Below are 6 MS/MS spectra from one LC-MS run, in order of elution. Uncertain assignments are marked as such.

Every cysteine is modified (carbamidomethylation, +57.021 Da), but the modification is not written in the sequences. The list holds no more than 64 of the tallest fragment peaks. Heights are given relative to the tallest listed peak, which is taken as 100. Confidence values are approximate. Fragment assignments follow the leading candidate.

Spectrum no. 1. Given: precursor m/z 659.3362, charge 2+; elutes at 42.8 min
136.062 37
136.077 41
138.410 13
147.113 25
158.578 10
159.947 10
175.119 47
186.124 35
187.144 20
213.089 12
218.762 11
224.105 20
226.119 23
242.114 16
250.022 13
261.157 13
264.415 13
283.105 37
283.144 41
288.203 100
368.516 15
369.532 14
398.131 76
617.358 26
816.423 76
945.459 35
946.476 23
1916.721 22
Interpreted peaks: 288.20 [y2], 816.42 [y7], 175.12 [y1], 945.46 [y8], 242.11 [b3-H2O]
Call: GTTLEGENIDIR, fairly high

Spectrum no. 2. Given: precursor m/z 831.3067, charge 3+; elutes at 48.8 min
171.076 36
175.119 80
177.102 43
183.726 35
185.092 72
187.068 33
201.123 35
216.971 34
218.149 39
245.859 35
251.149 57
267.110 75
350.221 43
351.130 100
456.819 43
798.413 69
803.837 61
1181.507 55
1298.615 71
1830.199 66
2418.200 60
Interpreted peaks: nothing assigned
Call: unassigned

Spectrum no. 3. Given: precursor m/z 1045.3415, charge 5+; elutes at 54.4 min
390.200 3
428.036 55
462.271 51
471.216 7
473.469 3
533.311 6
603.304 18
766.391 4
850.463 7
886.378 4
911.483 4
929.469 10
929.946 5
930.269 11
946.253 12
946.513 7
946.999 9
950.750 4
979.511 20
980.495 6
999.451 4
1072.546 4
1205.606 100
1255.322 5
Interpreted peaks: nothing assigned
Call: unassigned

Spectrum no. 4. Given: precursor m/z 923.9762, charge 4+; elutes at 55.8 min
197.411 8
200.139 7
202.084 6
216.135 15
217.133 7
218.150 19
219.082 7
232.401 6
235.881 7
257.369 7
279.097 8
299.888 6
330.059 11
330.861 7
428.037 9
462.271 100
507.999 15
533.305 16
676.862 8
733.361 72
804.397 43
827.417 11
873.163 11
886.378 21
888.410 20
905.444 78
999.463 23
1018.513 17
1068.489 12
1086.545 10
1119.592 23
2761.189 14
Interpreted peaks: 905.44 [y8], 733.36 [y6], 804.40 [y7], 888.41 [y8-NH3], 216.14 [SK internal], 200.14 [KA internal]
Call: LSKPSFETWMKSTKAHSLQGDTLTITAPNEFAR, low

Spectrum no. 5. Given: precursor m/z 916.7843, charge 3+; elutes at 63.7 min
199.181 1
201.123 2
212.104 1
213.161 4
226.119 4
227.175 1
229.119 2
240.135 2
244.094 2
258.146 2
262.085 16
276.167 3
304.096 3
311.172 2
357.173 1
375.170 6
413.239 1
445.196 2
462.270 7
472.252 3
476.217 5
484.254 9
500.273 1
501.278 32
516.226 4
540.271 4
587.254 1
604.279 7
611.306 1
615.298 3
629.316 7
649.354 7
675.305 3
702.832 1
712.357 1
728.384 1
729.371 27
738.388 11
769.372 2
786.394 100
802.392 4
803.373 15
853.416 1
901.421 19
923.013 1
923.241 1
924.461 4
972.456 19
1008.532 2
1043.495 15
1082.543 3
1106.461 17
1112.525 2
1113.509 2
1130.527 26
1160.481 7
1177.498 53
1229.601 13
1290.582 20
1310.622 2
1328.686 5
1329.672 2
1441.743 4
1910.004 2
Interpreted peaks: nothing assigned
Call: no peptide assigned

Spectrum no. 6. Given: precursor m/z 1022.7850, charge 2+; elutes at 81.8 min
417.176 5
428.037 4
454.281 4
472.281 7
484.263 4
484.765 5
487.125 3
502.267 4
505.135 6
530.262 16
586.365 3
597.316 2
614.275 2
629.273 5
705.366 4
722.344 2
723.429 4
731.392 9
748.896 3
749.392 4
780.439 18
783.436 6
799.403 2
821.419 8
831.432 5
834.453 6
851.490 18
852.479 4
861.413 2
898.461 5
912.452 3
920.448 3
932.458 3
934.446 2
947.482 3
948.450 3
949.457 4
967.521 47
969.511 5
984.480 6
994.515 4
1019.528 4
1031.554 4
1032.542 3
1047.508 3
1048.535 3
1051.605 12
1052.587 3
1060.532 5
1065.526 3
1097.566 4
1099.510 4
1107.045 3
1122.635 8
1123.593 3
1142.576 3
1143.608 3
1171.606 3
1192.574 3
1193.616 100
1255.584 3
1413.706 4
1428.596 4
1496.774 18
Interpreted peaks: nothing assigned
Call: none found
A peptide near this m/z would explain some peaks: DSFNVVDHYTYSICGDGDLMEGISSEAASLAGHLQLGR (4+), giving 586.37 [y5], 723.43 [y6], 851.49 [y8], 1051.61 [y10], 1122.64 [y11], 1496.77 [y15]

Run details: The sample: organism: Bacillus sp. The digesting enzyme was trypsin.